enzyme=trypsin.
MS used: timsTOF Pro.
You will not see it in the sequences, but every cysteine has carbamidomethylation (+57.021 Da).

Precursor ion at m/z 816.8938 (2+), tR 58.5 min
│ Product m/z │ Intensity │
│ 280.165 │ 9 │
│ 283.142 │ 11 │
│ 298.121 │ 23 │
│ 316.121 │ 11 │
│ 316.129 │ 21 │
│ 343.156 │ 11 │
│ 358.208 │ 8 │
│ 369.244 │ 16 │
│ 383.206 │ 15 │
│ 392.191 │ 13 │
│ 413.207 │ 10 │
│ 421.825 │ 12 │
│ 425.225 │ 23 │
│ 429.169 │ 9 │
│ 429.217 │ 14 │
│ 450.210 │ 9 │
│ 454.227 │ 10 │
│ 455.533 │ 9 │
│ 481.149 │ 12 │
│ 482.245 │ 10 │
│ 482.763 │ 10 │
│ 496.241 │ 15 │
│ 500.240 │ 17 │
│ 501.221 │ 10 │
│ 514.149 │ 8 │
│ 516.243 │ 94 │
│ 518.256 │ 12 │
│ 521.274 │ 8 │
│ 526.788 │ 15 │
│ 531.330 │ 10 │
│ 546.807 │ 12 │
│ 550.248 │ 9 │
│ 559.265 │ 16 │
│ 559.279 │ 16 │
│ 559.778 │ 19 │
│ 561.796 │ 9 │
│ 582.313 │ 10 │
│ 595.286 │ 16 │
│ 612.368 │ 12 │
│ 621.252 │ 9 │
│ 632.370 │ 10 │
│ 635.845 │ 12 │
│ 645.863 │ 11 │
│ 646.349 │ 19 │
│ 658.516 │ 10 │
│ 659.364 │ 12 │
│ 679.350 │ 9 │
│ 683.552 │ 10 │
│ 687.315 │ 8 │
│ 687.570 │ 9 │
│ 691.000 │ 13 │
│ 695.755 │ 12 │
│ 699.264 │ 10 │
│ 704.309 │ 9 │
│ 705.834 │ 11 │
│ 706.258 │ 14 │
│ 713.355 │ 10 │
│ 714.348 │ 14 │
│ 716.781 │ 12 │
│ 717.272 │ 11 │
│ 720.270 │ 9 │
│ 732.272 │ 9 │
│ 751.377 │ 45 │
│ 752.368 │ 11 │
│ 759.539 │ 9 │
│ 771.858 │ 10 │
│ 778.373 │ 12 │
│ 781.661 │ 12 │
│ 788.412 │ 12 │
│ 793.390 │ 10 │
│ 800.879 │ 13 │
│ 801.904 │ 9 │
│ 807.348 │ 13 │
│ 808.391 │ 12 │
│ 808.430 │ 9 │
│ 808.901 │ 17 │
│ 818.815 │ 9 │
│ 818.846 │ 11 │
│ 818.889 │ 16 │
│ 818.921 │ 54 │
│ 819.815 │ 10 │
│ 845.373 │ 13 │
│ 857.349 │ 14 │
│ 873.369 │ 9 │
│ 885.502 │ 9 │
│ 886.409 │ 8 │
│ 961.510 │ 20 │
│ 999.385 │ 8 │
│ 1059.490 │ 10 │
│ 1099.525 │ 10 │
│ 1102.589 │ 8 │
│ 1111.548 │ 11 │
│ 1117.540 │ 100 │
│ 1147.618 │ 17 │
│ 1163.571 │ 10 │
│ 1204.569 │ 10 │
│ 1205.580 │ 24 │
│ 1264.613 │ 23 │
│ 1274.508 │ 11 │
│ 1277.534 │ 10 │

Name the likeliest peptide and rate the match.
MPSLSPTMEEGNIVK
Confidence: 99%
Other contenders: none

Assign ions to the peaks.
{"1117.54": "y10", "516.24": "b5", "751.38": "y14(2+)", "298.12": "b3-H2O", "316.13": "b3", "559.78": "y10(2+) M+1", "595.29": "b6-H2O", "559.28": "y10(2+)", "714.35": "b7", "429.22": "b4", "845.37": "b8", "659.36": "y6", "788.41": "y7", "808.39": "p-NH3(2+)", "1274.51": "b12", "1204.57": "y11", "1099.53": "y10-H2O"}

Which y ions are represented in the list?
y6, y7, y10, y11 and y14.

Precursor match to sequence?
Theoretical m/z 816.9022; mass error -10.3 ppm.

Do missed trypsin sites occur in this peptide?
None present.

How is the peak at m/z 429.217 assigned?
The m/z 429.217 peak is b4, meaning the first 4 residues (MPSL), charge 1+.